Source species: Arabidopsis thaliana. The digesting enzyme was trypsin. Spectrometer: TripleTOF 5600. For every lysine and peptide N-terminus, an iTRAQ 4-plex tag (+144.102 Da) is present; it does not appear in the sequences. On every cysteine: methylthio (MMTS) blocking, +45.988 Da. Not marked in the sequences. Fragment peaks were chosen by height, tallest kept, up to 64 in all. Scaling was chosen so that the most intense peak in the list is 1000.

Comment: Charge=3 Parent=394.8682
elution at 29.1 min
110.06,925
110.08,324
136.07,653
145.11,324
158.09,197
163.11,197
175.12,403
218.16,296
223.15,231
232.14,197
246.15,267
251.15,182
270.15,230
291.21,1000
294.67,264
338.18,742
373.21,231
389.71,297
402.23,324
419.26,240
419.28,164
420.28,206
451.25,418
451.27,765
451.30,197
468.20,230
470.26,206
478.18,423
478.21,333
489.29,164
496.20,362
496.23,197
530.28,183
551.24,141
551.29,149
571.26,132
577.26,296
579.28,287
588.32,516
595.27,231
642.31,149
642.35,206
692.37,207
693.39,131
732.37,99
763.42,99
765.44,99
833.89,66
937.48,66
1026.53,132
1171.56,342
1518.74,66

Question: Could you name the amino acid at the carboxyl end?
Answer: The residue is arginine (R).

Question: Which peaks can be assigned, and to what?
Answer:
| m/z | ion |
|---|---|
| 451.27 | y3+ |
| 338.18 | y2+ |
| 588.32 | y4+ |
| 175.12 | y1+ |
| 496.20 | b3+ |
| 218.16 | a1+ |
| 577.26 | b4-H2O+ |
| 246.15 | b1+ |
| 294.67 | y4++ |
| 595.27 | b4+ |
| 468.20 | a3+ |
| 158.09 | y1-NH3+ |

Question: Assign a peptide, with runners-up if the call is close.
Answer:
  TCTVHIYR	0.99

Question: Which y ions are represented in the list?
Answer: y1, y2, y3 and y4.

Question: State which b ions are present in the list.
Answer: b1, b3 and b4.